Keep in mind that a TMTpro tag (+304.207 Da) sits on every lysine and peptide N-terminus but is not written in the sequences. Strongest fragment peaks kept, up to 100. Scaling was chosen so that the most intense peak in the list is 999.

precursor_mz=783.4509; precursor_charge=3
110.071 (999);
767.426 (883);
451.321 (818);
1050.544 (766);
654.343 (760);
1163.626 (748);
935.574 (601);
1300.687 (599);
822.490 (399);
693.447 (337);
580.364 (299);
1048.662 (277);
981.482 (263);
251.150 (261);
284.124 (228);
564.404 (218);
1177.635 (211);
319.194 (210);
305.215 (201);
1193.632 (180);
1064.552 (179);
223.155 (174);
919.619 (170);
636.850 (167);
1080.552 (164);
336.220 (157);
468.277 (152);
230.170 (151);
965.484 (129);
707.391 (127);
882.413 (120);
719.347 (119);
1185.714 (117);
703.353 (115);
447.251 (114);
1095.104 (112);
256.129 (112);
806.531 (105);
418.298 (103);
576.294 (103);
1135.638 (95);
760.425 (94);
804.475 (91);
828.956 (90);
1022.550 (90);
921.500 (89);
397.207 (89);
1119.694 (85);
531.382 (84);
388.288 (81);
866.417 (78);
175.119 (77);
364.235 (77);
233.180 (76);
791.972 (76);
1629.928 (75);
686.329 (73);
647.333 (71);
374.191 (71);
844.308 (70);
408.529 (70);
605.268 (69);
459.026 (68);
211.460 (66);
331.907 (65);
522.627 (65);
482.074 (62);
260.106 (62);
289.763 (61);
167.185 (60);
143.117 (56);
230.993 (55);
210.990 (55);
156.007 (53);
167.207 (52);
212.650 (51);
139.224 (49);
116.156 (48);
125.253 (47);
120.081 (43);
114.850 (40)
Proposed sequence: YADLPGELHIIELEK [99%]
Mods: only the fixed ones
Molecular formula: C96[13C]14H176N20[15N]4O31
Share of listed intensity explained: 63%
Bond coverage: 12 of 14
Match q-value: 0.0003
Source protein: InaD-like protein (Patj, Q63ZW7)
Precursor neutral mass: 2347.331 Da
Ion assignments: {"imm. H": 110.071, "b4": 767.426, "y1": 451.321, "b7": 1050.544, "b3": 654.343, "b8": 1163.626, "y5": 935.574, "b9": 1300.687, "y4": 822.490, "y3": 693.447, "y2": 580.364, "y6": 1048.662, "internal LH": 251.150, "internal PGE": 284.124, "intact tag": 305.215, "internal LH-CO": 223.155, "b1": 468.277, "b10²⁺": 707.391, "y7": 1185.714, "a8": 1135.638, "y4-H2O": 804.475, "a7": 1022.550, "b6": 921.500, "internal ADLP": 397.207, "internal LHI": 364.235}

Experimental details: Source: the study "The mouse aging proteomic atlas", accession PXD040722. The specimen is from Mus musculus. Digested with trypsin. The experiment used Orbitrap Fusion Lumos as its mass spectrometer.